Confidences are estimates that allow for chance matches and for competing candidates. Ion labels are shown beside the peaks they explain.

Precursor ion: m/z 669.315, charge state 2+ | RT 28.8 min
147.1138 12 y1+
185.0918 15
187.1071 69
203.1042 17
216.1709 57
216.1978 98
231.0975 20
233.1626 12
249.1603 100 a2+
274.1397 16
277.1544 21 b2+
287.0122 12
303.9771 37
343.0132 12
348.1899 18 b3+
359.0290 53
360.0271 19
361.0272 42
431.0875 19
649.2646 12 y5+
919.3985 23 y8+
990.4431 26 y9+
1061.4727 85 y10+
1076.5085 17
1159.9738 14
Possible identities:
* YIAANGVDEEEK (probable)
Formula: C57H88N14O23
Cleavages seen: 5 of 11
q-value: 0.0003
Protein match: Protein kinase C and casein kinase substrate in neurons protein 3 isoform X1 (pacsin3, A0AC58FY42)
Protein positions: 362-373
Protein's organism: Danio rerio
Measured neutral mass: 1336.615 Da

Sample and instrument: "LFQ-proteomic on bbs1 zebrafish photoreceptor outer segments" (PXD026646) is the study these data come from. The analysed material came from Danio rerio. Experimental condition: material: photoreceptor outer segments (retina); genotype: bbs1 knockout; time: adult, 5 months; extract: sucrose gradient enriched outer segments. Protease used: trypsin. Which instrument and fragmentation? Q Exactive HF and HCD.